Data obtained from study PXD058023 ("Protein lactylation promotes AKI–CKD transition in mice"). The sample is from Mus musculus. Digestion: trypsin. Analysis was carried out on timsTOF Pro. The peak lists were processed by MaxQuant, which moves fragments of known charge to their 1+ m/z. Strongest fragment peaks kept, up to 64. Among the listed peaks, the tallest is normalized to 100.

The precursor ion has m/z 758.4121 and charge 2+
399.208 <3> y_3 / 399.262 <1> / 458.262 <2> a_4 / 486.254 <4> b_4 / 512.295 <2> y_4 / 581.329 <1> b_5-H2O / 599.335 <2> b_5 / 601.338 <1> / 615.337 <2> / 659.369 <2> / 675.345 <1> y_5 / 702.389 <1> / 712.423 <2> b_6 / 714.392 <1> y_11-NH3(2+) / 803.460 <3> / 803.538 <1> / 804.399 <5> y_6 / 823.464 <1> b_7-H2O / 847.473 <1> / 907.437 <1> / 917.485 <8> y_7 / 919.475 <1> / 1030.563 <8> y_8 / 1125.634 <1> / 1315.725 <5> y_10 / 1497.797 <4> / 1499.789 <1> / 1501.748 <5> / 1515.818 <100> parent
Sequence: AEAK[hydroxyisobutyryl]ILEYISHR (highly likely)
Modifications: hydroxyisobutyrylation on K4
Molecular formula: C68H110N18O21
Precursor error: +0.2 ppm
Bonds covered: 7 of 11
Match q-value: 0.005
Protein's organism: Mus musculus
Precursor neutral mass: 1514.810 Da
Termini: one end was not made by the enzyme
Order taken from the database: A1-E2, A3-K4, S10-R12